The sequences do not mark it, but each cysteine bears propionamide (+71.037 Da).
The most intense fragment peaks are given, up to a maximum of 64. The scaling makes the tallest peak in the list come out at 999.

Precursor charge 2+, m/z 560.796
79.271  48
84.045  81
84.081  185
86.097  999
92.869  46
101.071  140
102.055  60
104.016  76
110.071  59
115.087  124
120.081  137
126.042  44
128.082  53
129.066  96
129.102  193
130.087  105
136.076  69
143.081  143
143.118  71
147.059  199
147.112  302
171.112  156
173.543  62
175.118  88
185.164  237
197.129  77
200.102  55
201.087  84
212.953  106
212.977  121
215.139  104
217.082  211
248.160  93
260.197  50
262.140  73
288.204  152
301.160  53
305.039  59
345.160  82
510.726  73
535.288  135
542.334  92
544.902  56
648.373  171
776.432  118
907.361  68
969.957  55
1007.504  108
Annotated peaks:
86.10  imm(L/I)
147.11  y1
129.10  y1-18
84.08  imm(K-17)
648.37  y5
171.11  b2
101.07  imm(Q)
535.29  y4
776.43  y6
1007.50  y8
130.09  y1-17
248.16  y2
345.16  b3
84.05  imm(Q-17)
143.12  a2
Call: LGCQICLTK
Assignment confidence: 0.99
Alternatives: none found
Modifications: only the fixed ones
Chemical formula: C47H85N13O14S2
Bonds covered: 7 of 8
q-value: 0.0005
From protein: Adrenodoxin, mitochondrial (FDX1, P00257)
Location: 148-156
Organism: Bos taurus

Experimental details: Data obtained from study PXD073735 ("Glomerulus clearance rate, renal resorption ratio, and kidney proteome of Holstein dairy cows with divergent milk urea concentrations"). Source species: Bos taurus. Sample conditions: strain: German Holstein; material: kidney cortex and medulla; medium: total mixed ration, 15% crude protein. Protein cleavage by trypsin. These spectra were measured on Q Exactive HF.